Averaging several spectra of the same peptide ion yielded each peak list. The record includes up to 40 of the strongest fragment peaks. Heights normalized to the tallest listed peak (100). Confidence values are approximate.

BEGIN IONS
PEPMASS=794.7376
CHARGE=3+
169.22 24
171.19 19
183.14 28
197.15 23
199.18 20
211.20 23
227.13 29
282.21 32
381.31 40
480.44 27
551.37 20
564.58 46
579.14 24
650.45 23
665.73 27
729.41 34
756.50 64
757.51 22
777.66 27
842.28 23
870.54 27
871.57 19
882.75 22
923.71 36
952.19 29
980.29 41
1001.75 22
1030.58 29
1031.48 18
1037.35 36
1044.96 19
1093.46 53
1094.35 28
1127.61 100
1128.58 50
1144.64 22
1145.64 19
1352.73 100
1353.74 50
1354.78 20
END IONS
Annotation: y7 (756.50), y8 (870.54), y9 (1030.58), y10 (1127.61), y12 (1352.73), y17 2+ (952.19), y18 2+ (1001.75), y19 2+ (1037.35), y20 2+ (1093.46), y20 3+ (729.41), b2 (197.15), b4 (381.31), b5 (480.44), b11 2+ (564.58), a2 (169.22), a3 (282.21), y7 isotope (757.51), y8 isotope (871.57), y9 isotope (1031.48), y10 isotope (1128.58), y12 isotope (1353.74)
Sequences that fit:
* VPLAVLDNHAPQPC(cam)NPENIAGR | probable
Molecular formula: C102H164N32O32S
Calculated monoisotopic mass: 2381.1910 Da
Intensity explained: 64%
Bonds covered: 10 of 21
Order not shown by the fragments: V1-P2, L6-A10, P16-R22

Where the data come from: The sample under study is from Zea mays. Precursors were fragmented using HCD. The fragment scans are low resolution (about ±0.5 m/z).